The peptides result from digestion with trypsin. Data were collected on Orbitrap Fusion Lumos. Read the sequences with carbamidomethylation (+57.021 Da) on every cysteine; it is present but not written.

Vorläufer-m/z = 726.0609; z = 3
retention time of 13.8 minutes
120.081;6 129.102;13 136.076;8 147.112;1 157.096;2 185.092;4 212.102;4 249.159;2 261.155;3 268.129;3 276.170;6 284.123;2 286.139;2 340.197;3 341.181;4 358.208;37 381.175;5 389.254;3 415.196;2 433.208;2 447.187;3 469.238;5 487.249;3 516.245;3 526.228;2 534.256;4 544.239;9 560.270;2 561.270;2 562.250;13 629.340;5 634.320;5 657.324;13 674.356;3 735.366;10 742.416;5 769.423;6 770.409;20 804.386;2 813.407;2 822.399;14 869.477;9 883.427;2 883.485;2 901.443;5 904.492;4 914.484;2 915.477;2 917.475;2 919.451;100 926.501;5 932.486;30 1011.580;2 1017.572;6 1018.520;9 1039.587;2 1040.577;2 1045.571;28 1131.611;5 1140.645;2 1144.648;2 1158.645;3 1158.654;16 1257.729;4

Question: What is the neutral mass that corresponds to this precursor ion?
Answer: Result 2175.161 Da; calc: (m/z − 1.00728) × 3.

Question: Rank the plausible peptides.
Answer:
* FKLPPGEYILVPSTFEPNK (high, 99%)

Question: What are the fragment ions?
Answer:
* 120.081 = imm(F)
* 129.102 = y1-H2O
* 136.076 = imm(Y)
* 147.112 = y1
* 157.096 = int PS-CO
* 185.092 = int PS
* 212.102 = int PN
* 261.155 = y2
* 268.129 = int PST-H2O
* 276.170 = b2
* 284.123 = int PGE
* 286.139 = int PST
* 340.197 = y3-H2O
* 341.181 = y3-NH3
* 358.208 = y3
* 381.175 = int PPGE
* 389.254 = b3
* 433.208 = int PSTF
* 447.187 = int PGEY
* 469.238 = y4-H2O
* 487.249 = y4
* 544.239 = int PPGEY
* 560.270 = int PGEYI
* 562.250 = int PSTFE
* 634.320 = y5
* 657.324 = int PPGEYI
* 735.366 = y6
* 769.423 = b7
* 804.386 = y7-H2O
* 822.399 = y7
* 901.443 = y8-H2O
* 904.492 = a8
* 914.484 = b8-H2O
* 919.451 = y8
* 932.486 = b8
* 1017.572 = a9
* 1018.520 = y9
* 1045.571 = b9
* 1131.611 = y10
* 1140.645 = b10-H2O
* 1158.654 = b10
* 1257.729 = b11

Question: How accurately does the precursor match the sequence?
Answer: The theoretical value, m/z 726.0611, yields a relative error of -0.3 ppm.

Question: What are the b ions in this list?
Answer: b2, b3, b7, b8, b9, b10 and b11.

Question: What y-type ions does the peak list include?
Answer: y1, y2, y3, y4, y5, y6, y7, y8, y9 and y10.